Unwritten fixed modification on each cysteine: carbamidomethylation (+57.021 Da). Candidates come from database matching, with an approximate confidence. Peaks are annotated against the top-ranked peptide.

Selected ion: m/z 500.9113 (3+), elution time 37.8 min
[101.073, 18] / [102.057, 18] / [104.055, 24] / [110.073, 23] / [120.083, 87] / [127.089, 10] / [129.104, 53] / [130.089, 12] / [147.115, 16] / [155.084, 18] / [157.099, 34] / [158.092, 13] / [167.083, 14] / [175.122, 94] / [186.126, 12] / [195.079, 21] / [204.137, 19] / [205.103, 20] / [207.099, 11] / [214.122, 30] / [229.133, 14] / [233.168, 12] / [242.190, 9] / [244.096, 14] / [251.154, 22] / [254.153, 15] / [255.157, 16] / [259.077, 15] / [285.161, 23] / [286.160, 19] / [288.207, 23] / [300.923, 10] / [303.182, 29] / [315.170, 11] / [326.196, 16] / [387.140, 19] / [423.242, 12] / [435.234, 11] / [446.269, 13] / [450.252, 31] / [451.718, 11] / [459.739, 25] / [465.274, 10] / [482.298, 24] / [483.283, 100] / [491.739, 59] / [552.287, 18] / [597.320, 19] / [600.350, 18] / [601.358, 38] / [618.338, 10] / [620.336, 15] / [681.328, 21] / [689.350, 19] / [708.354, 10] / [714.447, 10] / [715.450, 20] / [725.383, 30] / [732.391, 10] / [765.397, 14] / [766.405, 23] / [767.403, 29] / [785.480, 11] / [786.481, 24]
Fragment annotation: imm. Q at 101.073 | imm. E at 102.057 | imm. M at 104.055 | imm. H at 110.073 | y1-H2O at 129.104 | y1-NH3 at 130.089 | y1 at 147.115 | y2-H2O at 186.126 | y2 at 204.137 | b2 at 251.154 | y3-H2O at 315.170 | b4 at 423.242 | y4 at 446.269 | b5 at 552.287 | b6 at 681.328 | y6 at 689.350
Candidate sequences: {"HLTAEEMDQLEGK": "90%"}
Modifications: none
Monoisotopic mass: 1499.6926 Da
Error: +13.0 ppm
Share of listed intensity explained: 21%
Bonds covered: 8 of 12
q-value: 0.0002
Organism: Brochothrix thermosphacta

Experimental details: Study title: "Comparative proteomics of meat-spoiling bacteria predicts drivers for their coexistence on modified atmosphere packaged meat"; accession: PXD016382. The sample: material: bacterial cells; medium: meat simulation medium; time: exponential growth phase. Proteolysis: trypsin. Which instrument and fragmentation? Q Exactive HF-X and HCD.